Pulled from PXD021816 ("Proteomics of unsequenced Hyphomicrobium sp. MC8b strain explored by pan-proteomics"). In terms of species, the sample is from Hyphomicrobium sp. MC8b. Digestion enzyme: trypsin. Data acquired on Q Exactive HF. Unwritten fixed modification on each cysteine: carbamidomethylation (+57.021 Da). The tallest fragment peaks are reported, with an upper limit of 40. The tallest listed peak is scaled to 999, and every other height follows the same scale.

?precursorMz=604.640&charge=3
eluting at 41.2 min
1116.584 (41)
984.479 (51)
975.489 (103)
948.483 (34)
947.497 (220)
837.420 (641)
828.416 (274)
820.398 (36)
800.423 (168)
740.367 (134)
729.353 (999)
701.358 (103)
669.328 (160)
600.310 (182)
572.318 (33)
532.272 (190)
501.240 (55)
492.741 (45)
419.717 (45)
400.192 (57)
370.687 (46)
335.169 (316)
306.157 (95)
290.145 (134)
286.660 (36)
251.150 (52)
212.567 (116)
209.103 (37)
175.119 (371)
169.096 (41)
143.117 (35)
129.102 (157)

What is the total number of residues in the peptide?
Residues: 16.

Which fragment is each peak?
175.119 y1, 290.145 y2, 532.272 y4, 669.328 y5, 335.169 y5++, 740.367 y6, 370.687 y6++, 837.420 y7, 984.479 y8, 492.741 y8++, 400.192 b4, 501.240 b5, 600.310 b6, 729.353 b7, 828.416 b8, 975.489 b9, 820.398 y7-NH3, 701.358 a7, 800.423 a8, 947.497 a9, 169.096 internal PA, 209.103 internal AH, 251.150 internal HL, 306.157 internal PAH

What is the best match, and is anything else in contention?
ARGDTVEVFPAHLEDR
Confidence: 99%

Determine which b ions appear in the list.
b4, b5, b6, b7, b8 and b9.

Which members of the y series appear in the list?
y1, y2, y4, y5, y6, y7 and y8.

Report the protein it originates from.
UvrABC system protein B (uvrB, A0A1I7MZA0, Hyphomicrobium facile), residues 299 to 314 (other genes whose proteins hold it: 1).

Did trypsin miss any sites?
1 missed, following R2.